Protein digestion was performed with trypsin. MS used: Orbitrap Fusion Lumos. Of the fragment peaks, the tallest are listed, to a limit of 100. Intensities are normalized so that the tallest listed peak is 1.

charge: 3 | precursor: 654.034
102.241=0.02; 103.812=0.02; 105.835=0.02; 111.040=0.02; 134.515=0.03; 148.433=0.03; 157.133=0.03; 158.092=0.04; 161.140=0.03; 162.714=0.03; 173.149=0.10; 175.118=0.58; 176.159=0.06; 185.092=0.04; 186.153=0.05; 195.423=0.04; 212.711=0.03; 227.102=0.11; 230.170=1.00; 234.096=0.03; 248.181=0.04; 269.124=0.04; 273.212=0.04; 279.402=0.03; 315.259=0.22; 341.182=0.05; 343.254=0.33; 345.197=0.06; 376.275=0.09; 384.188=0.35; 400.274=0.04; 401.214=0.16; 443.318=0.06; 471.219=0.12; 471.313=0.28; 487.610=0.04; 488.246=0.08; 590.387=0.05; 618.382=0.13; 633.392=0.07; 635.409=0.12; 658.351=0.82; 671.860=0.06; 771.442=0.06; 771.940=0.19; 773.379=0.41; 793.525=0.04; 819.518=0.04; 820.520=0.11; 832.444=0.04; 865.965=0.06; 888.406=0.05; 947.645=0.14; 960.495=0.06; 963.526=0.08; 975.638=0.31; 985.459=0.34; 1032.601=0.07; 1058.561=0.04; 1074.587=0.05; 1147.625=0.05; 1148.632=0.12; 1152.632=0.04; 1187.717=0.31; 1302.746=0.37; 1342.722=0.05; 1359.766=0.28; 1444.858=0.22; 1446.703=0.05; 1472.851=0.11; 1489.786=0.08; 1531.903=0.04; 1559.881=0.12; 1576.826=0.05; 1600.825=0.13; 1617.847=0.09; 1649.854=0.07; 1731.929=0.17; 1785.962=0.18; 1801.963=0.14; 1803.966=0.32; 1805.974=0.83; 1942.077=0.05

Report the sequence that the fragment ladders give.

Precursor record: m/z 654.034 | charge 3+ | neutral mass 1959.080 Da.

The y series is read from the C-terminus and starts from water plus a proton (19.018):
y1 175.118: +156.100 = R
y3 401.214: +226.096 = a gap consistent with E + P
y4 488.246: +87.032 = S
y6 658.351: +170.105 = a gap consistent with A + V, or G + L/I
y7 773.379: +115.028 = D
y8 888.406: +115.027 = D
y9 985.459: +97.053 = P
y10 1342.722: +357.263 = K(+229.16)
y11 1489.786: +147.064 = F
y12 1617.847: +128.061 = Q
Mass difference, last y ion to MH+: 342.24 = L/I with the terminal +229.16

b-ion ladder, read starting at the N-terminus, from a single proton (1.007):
b1 343.254: +342.247 = L/I with the terminal +229.16
b2 471.313: +128.059 = Q
b3 618.382: +147.069 = F
b4 975.638: +357.256 = K(+229.16)
b6 1187.717: +212.079 = a gap consistent with D + P
b7 1302.746: +115.029 = D
b8 1359.766: +57.020 = G
b9 1472.851: +113.085 = L/I
b10 1559.881: +87.030 = S
b12 1785.962: +226.081 = a gap consistent with E + P
Final b -> MH+ less water: 156.11 = R

These singly charged ions give only part of the sequence: [+229.1629]-LQFK[+229.1629]PDDGLS[226.081]R. Mass does not tell L from I, so L stands for either.

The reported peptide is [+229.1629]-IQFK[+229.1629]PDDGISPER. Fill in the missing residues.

PE accounts for the 226.081 gap (calc. 226.095).
The peptide's calculated mass is 1959.083 Da.

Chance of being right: 0.99
Fragment matches: y1-NH3 (158.092), y1 (175.118), int(SP) (185.092), int(PE) (227.102), intact tag (230.170), a1 (315.259), b1 (343.254), y3-NH3 (384.188), y3 (401.214), a2 (443.318), y4-NH3 (471.219), b2 (471.313), y4 (488.246), a3 (590.387), b3 (618.382), int(QFK[+229.1629]) (633.392), y6 (658.351), y10++ (671.860), b10-H2O++ (771.442), y7 (773.379), y8 (888.406), a4 (947.645), b4 (975.638), y9 (985.459), b6 (1187.717), b7 (1302.746), y10 (1342.722), b8 (1359.766), a9 (1444.858), b9 (1472.851), y11 (1489.786), b10 (1559.881), y12-NH3 (1600.825), y12 (1617.847), b12 (1785.962)